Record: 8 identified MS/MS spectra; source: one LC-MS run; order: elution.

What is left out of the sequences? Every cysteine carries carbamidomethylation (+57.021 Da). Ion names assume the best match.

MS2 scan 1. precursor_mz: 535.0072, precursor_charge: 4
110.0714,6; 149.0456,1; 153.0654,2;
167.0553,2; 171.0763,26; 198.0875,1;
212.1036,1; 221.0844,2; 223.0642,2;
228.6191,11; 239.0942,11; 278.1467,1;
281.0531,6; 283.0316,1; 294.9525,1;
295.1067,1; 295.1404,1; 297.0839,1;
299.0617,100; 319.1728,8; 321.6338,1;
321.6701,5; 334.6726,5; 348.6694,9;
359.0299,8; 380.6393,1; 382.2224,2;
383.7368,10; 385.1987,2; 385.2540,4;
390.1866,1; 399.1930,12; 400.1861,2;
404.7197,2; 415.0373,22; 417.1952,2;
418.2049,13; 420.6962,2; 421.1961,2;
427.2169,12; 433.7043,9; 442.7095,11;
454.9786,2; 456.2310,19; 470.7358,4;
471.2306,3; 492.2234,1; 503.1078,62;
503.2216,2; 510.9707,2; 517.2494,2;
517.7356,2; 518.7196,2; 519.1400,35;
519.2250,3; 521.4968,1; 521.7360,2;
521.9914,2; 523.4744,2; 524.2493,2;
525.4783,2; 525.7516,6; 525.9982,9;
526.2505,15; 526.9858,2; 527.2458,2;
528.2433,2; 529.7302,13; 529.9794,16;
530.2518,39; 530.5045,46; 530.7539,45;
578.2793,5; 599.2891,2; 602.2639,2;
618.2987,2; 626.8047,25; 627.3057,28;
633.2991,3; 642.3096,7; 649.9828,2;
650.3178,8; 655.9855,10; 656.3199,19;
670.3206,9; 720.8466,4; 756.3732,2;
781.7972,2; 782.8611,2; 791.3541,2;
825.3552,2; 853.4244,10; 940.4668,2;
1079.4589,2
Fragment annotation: 319.1728: y3 +GSR, 456.2310: y4 +H, 228.6191: y4²⁺, 321.6701: y6²⁺ +SV, 756.3732: y7 +N, 853.4244: y8 +P, 427.2169: y8²⁺, 940.4668: y9 +S, 470.7358: y9²⁺, 578.2793: y11²⁺ +SQ, 626.8047: y12²⁺ +P, 418.2049: y12³⁺, 670.3206: y13²⁺ +S, 720.8466: y14²⁺ +T, 655.9855: y19³⁺, 525.7516: y10-H2O²⁺, 526.2505: y10-NH3²⁺, 618.2987: y12-NH3²⁺, 530.5045: precursor-H2O⁴⁺, 110.0714: immonium H, 530.7539: precursor-H2O⁴⁺ isotope, 627.3057: y12²⁺ isotope, 656.3199: y19³⁺ isotope
Suggested sequence: (ac)-ESLSTHTSPSQSPNSVHGSR
Estimated probability: 0.90
From protein: Rabenosyn-5 (RBSN, Q9H1K0); Protein positions: 208-227

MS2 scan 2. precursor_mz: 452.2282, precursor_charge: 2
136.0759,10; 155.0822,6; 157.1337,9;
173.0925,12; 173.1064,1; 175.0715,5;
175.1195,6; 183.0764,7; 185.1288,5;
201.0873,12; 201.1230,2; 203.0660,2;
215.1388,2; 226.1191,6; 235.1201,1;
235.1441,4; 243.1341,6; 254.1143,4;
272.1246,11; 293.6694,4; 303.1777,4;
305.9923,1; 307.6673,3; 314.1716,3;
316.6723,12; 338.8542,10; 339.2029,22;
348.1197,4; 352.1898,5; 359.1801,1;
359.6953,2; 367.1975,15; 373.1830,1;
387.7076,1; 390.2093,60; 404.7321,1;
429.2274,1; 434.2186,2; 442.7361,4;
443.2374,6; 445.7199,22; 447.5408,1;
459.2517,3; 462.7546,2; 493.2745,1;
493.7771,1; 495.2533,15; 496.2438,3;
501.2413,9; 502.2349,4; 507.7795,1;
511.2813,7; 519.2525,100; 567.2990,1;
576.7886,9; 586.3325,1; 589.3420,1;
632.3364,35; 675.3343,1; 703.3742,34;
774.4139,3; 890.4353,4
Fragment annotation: 175.1195: y1 +R, 303.1777: y2 +Q, 390.2093: y3 +S, 519.2525: y4 +E, 632.3364: y5 +L, 316.6723: y5²⁺, 703.3742: y6 +A, 352.1898: y6²⁺, 774.4139: y7 +A, 387.7076: y7²⁺, 201.0873: b2 +Q(deam)A, 272.1246: b3 +A, 373.1830: y3-NH3, 501.2413: y4-H2O, 307.6673: y5-H2O²⁺, 183.0764: b2-H2O, 254.1143: b3-H2O, 367.1975: b4-H2O, 496.2438: b5-H2O, 173.0925: a2, 157.1337: internal AL-CO, 185.1288: internal AL, 215.1388: internal LE-CO, 243.1341: internal LE, 314.1716: internal ALE
Suggested sequence: Q(deam)AALESQR
Estimated probability: 0.99
From protein: Rabenosyn-5 (RBSN, Q9H1K0); Protein positions: 402-409

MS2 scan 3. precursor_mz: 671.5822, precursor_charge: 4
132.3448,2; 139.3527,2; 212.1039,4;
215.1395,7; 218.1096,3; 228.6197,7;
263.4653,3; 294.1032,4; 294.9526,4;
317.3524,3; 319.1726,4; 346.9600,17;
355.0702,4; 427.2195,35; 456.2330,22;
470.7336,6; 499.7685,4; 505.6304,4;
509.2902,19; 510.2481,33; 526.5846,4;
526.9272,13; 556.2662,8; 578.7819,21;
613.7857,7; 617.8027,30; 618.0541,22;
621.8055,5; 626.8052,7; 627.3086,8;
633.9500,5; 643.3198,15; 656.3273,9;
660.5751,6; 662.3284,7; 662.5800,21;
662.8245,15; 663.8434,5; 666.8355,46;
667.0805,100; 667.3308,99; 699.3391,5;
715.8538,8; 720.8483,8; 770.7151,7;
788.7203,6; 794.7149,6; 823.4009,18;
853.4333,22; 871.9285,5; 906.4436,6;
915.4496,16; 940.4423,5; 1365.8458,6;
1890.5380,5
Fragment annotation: 319.1726: y3 +GSR, 456.2330: y4 +H, 228.6197: y4²⁺, 853.4333: y8, 427.2195: y8²⁺, 470.7336: y9²⁺ +S, 626.8052: y12²⁺ +PSQ, 720.8483: y14²⁺ +TS, 526.5846: y15³⁺ +H, 770.7151: y22³⁺, 823.4009: y24³⁺ +SA, 215.1395: b2 +LT, 715.8538: b14²⁺, 871.9285: b17²⁺ +PSQ, 915.4496: b18²⁺ +S, 788.7203: b23³⁺, 617.8027: y12-H2O²⁺, 663.8434: b13-NH3²⁺, 906.4436: b18-H2O²⁺, 666.8355: precursor-H2O⁴⁺, 667.0805: precursor-NH3⁴⁺, 212.1039: internal PN, 627.3086: y12²⁺ isotope, 667.3308: precursor-NH3⁴⁺ isotope
Suggested sequence: LTSASKESLSTHTSPSQSPNSVHGSR as its M+1 isotope
Estimated probability: 0.90
From protein: Rabenosyn-5 (RBSN, Q9H1K0); Protein positions: 202-227

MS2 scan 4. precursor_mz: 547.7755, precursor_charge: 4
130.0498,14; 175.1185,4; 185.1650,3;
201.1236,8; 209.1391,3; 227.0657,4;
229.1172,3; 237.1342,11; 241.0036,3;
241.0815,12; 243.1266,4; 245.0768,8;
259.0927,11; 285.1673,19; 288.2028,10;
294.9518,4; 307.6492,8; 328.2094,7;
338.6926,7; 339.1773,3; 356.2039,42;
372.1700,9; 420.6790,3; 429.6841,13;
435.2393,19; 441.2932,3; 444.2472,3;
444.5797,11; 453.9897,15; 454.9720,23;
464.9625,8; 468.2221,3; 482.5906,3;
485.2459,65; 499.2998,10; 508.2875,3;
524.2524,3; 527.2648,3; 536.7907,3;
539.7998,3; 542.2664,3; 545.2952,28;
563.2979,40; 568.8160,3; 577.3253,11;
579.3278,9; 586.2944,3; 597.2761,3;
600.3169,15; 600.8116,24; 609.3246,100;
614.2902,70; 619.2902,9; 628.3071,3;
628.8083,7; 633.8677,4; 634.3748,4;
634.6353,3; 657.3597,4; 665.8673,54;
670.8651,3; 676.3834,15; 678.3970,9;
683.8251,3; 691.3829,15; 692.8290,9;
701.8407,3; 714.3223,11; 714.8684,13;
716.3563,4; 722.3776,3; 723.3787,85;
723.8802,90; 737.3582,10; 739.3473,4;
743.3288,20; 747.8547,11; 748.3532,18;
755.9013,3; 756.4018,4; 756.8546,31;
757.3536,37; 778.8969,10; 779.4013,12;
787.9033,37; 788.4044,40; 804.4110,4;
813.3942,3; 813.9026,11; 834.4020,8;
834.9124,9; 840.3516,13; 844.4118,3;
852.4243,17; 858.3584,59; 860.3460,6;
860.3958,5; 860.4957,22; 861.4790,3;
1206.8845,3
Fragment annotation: 175.1185: y1 +R, 288.2028: y2 +L, 435.2393: y3 +M(ox), 563.2979: y4 +Q, 676.3834: y5 +L, 338.6926: y5²⁺, 545.2952: y8²⁺ +REQ, 609.3246: y9²⁺ +Q, 665.8673: y10²⁺ +L, 444.2472: y10³⁺, 723.3787: y11²⁺ +D, 482.5906: y11³⁺, 787.9033: y12²⁺ +E, 852.4243: y13²⁺ +E, 285.1673: b2 +RQ, 356.2039: b3 +A, 485.2459: b4 +E, 243.1266: b4²⁺, 614.2902: b5 +E, 307.6492: b5²⁺, 743.3288: b6 +E, 372.1700: b6²⁺, 858.3584: b7 +D, 429.6841: b7²⁺, 628.3071: b10²⁺ +LQR, 692.8290: b11²⁺ +E, 756.8546: b12²⁺ +Q, 813.3942: b13²⁺ +L, 499.2998: y4-CH4SO, 577.3253: y9-CH4SO²⁺, 600.3169: y9-H2O²⁺, 600.8116: y9-NH3²⁺, 633.8677: y10-CH4SO²⁺, 657.3597: y10-NH3²⁺, 691.3829: y11-CH4SO²⁺, 714.8684: y11-NH3²⁺, 755.9013: y12-CH4SO²⁺, 778.8969: y12-H2O²⁺, 339.1773: b3-NH3, 468.2221: b4-NH3, 840.3516: b7-H2O, 420.6790: b7-H2O²⁺, 683.8251: b11-H2O²⁺, 747.8547: b12-H2O²⁺, 328.2094: a3, 586.2944: a5, 201.1236: internal DL-CO, 227.0657: internal ED-H2O, 229.1172: internal DL, 241.0815: internal EE-H2O, 245.0768: internal ED, 259.0927: internal EE, 542.2664: internal QREQ, 634.3748: y10-CH4SO²⁺ isotope, 723.8802: y11²⁺ isotope, 748.3532: b12-H2O²⁺ isotope, 756.4018: y12-CH4SO²⁺ isotope, 757.3536: b12²⁺ isotope, 779.4013: y12-H2O²⁺ isotope, 788.4044: y12²⁺ isotope
Suggested sequence: RQAEEEDLQREQLQM(ox)LR
Estimated probability: 0.99
From protein: Rabenosyn-5 (RBSN, Q9H1K0); Protein positions: 510-526

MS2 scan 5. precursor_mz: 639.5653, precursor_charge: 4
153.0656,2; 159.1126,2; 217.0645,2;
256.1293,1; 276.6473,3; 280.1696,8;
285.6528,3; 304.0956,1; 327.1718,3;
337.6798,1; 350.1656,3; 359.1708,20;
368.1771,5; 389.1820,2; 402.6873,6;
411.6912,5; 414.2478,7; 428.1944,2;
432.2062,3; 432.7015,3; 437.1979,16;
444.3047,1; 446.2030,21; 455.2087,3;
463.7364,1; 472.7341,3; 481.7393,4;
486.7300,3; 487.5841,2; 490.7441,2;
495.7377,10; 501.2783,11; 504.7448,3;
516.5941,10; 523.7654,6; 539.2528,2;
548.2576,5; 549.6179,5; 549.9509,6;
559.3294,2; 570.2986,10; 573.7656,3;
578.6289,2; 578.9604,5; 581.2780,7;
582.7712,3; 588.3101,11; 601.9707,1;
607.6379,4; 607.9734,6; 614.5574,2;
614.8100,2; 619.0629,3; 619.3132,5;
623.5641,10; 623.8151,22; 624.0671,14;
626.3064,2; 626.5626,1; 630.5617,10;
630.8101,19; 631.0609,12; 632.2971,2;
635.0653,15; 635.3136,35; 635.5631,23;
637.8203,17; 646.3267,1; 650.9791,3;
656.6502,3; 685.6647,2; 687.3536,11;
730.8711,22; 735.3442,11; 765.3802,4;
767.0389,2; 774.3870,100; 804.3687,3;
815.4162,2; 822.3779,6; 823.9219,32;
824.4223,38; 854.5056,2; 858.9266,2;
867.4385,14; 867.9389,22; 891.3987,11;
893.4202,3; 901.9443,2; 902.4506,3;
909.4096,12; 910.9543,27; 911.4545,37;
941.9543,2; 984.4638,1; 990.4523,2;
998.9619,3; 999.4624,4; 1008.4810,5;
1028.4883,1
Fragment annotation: 444.3047: y3 +RIR, 559.3294: y4 +D, 280.1696: y4²⁺, 337.6798: y5²⁺ +D, 523.7654: y8²⁺ +EKD, 581.2780: y9²⁺ +D, 637.8203: y10²⁺ +L, 687.3536: y11²⁺ +V, 730.8711: y12²⁺ +S, 487.5841: y12³⁺, 774.3870: y13²⁺ +S, 516.5941: y13³⁺, 823.9219: y14²⁺ +V, 549.6179: y14³⁺, 867.4385: y15²⁺ +S, 578.6289: y15³⁺, 910.9543: y16²⁺ +S, 607.6379: y16³⁺, 984.4638: y17²⁺ +M(ox), 656.6502: y17³⁺, 685.6647: y18³⁺ +S, 414.2478: b4, 501.2783: b5 +S, 588.3101: b6 +S, 735.3442: b7 +M(ox), 368.1771: b7²⁺, 822.3779: b8 +S, 411.6912: b8²⁺, 909.4096: b9 +S, 455.2087: b9²⁺, 1008.4810: b10 +V, 504.7448: b10²⁺, 548.2576: b11²⁺ +S, 998.9619: b19²⁺, 765.3802: y13-H2O²⁺, 815.4162: y14-NH3²⁺, 858.9266: y15-NH3²⁺, 901.9443: y16-H2O²⁺, 570.2986: b6-H2O, 285.6528: b6-H2O²⁺, 359.1708: b7-H2O²⁺, 804.3687: b8-H2O, 402.6873: b8-H2O²⁺, 891.3987: b9-H2O, 446.2030: b9-H2O²⁺, 495.7377: b10-H2O²⁺, 539.2528: b11-H2O²⁺, 582.7712: b12-H2O²⁺, 623.5641: precursor-CH4SO⁴⁺, 635.0653: precursor-H2O⁴⁺, 635.3136: precursor-NH3⁴⁺, 549.9509: y14³⁺ isotope, 578.9604: y15³⁺ isotope, 607.9734: y16³⁺ isotope, 623.8151: precursor-CH4SO⁴⁺ isotope, 624.0671: precursor-CH4SO⁴⁺ 2nd isotope, 635.5631: precursor-NH3⁴⁺ isotope, 824.4223: y14²⁺ isotope, 867.9389: y15²⁺ isotope, 902.4506: y16-H2O²⁺ isotope, 911.4545: y16²⁺ isotope, 999.4624: b19²⁺ isotope
Suggested sequence: RGSISSM(ox)SSVSSVLDEKDDDRIR
Estimated probability: 0.99
From protein: Rabenosyn-5 (RBSN, Q9H1K0); Protein positions: 228-250

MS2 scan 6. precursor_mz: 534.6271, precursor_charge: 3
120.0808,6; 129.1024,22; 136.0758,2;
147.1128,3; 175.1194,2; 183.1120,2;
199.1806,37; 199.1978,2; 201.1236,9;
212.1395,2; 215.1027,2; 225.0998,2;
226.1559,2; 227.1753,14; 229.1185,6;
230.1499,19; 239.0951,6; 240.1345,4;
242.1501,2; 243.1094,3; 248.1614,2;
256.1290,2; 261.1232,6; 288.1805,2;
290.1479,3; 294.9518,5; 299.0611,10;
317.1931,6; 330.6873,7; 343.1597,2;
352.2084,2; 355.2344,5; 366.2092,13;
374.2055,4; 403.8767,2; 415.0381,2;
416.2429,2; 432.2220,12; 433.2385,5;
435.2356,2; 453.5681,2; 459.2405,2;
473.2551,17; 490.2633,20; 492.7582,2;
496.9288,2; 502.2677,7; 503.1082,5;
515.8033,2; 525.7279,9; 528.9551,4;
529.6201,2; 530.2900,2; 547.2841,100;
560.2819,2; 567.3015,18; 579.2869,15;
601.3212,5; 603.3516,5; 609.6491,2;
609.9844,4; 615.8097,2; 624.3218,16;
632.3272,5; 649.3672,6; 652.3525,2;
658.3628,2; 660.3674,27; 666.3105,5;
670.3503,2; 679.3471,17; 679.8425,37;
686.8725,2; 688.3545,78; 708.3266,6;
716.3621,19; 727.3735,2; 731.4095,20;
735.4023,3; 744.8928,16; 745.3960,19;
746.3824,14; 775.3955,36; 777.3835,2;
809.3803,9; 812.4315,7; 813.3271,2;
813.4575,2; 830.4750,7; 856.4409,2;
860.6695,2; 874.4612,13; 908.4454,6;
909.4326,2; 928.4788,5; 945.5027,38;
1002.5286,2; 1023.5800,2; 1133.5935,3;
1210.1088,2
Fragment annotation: 175.1194: y1 +R, 317.1931: y3 +AA, 432.2220: y4 +D, 579.2869: y5 +F, 290.1479: y5²⁺, 708.3266: y6 +E, 809.3803: y7 +T, 908.4454: y8 +V, 1133.5935: y10 +PK, 567.3015: y10²⁺, 624.3218: y11²⁺ +N, 688.3545: y12²⁺ +Q, 459.2405: y12³⁺, 744.8928: y13²⁺ +L, 496.9288: y13³⁺, 227.1753: b2 +LL, 355.2344: b3 +Q, 1023.5800: b9, 615.8097: y11-NH3²⁺, 679.3471: y12-H2O²⁺, 679.8425: y12-NH3²⁺, 670.3503: b12-NH3²⁺, 199.1806: a2, 528.9551: precursor-NH3³⁺, 120.0808: immonium F, 745.3960: y13²⁺ isotope
Suggested sequence: LLQNPKVTEFDAAR
Estimated probability: 0.99
From protein: Vacuolar protein sorting-associated protein 45 (VPS45, Q9NRW7); Protein positions: 373-386

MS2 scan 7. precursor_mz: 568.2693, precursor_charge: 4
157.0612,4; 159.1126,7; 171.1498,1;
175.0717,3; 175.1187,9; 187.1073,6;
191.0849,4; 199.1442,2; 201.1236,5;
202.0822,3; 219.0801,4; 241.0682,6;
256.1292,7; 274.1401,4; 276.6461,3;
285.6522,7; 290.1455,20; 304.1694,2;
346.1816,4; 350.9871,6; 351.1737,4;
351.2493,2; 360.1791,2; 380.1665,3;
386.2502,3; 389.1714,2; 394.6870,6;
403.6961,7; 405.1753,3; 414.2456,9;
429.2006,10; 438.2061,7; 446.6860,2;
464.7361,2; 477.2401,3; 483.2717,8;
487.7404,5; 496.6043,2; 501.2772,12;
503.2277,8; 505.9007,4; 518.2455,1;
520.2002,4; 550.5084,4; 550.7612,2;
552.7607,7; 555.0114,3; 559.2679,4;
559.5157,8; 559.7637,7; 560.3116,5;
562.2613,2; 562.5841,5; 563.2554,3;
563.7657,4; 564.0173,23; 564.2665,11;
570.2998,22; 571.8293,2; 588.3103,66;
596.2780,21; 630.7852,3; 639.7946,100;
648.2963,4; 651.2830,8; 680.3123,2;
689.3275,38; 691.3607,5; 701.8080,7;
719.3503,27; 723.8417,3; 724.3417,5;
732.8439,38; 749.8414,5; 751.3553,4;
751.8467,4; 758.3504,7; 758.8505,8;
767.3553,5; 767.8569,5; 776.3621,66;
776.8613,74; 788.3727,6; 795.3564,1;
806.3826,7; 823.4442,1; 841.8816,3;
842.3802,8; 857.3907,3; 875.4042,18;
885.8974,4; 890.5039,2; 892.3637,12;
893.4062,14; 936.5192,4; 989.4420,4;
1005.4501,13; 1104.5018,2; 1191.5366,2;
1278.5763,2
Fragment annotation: 175.1187: y1 +R, 290.1455: y2 +D, 405.1753: y3 +D, 520.2002: y4 +D, 648.2963: y5 +K, 389.1714: y6²⁺ +E, 892.3637: y7 +D, 446.6860: y7²⁺, 1005.4501: y8 +L, 503.2277: y8²⁺, 552.7607: y9²⁺ +V, 596.2780: y10²⁺ +S, 1278.5763: y11 +S, 639.7946: y11²⁺, 689.3275: y12²⁺ +V, 732.8439: y13²⁺ +S, 776.3621: y14²⁺ +S, 841.8816: y15²⁺ +M, 414.2456: b4, 501.2772: b5 +S, 588.3103: b6 +S, 719.3503: b7 +M, 360.1791: b7²⁺, 806.3826: b8 +S, 403.6961: b8²⁺, 893.4062: b9 +S, 380.1665: y6-H2O²⁺, 630.7852: y11-H2O²⁺, 723.8417: y13-H2O²⁺, 767.3553: y14-H2O²⁺, 483.2717: b5-H2O, 570.2998: b6-H2O, 285.6522: b6-H2O²⁺, 351.1737: b7-H2O²⁺, 788.3727: b8-H2O, 394.6870: b8-H2O²⁺, 875.4042: b9-H2O, 438.2061: b9-H2O²⁺, 487.7404: b10-H2O²⁺, 386.2502: a4, 560.3116: a6, 563.7657: precursor-H2O⁴⁺, 564.0173: precursor-NH3⁴⁺, 157.0612: internal SS-H2O, 159.1126: internal SV-CO, 175.0717: internal SS, 187.1073: internal SV, 191.0849: internal SM-CO, 201.1236: internal SI, 219.0801: internal SM, 256.1292: internal SSV-H2O, 274.1401: internal SSV, 564.2665: precursor-NH3⁴⁺ isotope, 724.3417: y13-H2O²⁺ isotope, 767.8569: y14-H2O²⁺ isotope, 776.8613: y14²⁺ isotope
Suggested sequence: RGSISSMSSVSSVLDEKDDDR
Estimated probability: 0.99
From protein: Rabenosyn-5 (RBSN, Q9H1K0); Protein positions: 228-248

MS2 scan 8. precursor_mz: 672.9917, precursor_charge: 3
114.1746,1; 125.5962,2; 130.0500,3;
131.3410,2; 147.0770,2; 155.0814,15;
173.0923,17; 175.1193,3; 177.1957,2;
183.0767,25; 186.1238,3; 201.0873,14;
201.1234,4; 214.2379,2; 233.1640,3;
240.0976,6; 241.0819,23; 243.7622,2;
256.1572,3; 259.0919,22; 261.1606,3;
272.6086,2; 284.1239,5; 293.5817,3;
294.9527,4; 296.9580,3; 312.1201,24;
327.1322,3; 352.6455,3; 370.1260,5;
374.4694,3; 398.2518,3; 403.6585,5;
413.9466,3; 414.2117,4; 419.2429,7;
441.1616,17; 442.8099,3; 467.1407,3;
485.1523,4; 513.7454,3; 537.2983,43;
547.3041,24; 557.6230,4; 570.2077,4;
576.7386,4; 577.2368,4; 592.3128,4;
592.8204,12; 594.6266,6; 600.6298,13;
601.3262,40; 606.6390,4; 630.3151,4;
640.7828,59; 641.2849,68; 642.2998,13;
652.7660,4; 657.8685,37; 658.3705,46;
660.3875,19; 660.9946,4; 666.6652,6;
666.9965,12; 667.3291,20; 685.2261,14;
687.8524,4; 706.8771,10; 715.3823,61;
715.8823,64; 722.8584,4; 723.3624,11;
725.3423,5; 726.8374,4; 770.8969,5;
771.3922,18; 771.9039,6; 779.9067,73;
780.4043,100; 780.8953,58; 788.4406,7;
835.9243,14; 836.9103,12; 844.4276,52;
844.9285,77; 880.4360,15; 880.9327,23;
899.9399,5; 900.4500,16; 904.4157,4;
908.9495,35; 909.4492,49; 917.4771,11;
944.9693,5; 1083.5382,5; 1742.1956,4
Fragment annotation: 175.1193: y1 +R, 419.2429: y3 +ML, 547.3041: y4 +Q, 660.3875: y5 +L, 788.4406: y6 +Q, 917.4771: y7 +E, 537.2983: y8²⁺ +R, 601.3262: y9²⁺ +Q, 657.8685: y10²⁺ +L, 715.3823: y11²⁺ +D, 779.9067: y12²⁺ +E, 844.4276: y13²⁺ +E, 908.9495: y14²⁺ +E, 201.0873: b2 +Q(deam)A, 900.4500: y7-NH3, 592.8204: y9-NH3²⁺, 706.8771: y11-NH3²⁺, 770.8969: y12-H2O²⁺, 771.3922: y12-NH3²⁺, 835.9243: y13-NH3²⁺, 899.9399: y14-H2O²⁺, 183.0767: b2-H2O, 312.1201: b3-H2O, 441.1616: b4-H2O, 570.2077: b5-H2O, 685.2261: b6-H2O, 726.8374: b12-H2O²⁺, 173.0923: a2, 666.9965: precursor-H2O³⁺, 241.0819: internal EE-H2O, 259.0919: internal EE, 398.2518: internal LQR, 414.2117: internal QRE, 658.3705: y10²⁺ isotope, 667.3291: precursor-H2O³⁺ isotope, 715.8823: y11²⁺ isotope, 780.4043: y12²⁺ isotope, 844.9285: y13²⁺ isotope, 909.4492: y14²⁺ isotope
Suggested sequence: Q(deam)AEEEDLQREQLQMLR
Estimated probability: 0.99
From protein: Rabenosyn-5 (RBSN, Q9H1K0); Protein positions: 511-526

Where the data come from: The biological source of the sample is Homo sapiens. Cleavage enzyme: trypsin. Tandem mass spectra were obtained by HCD.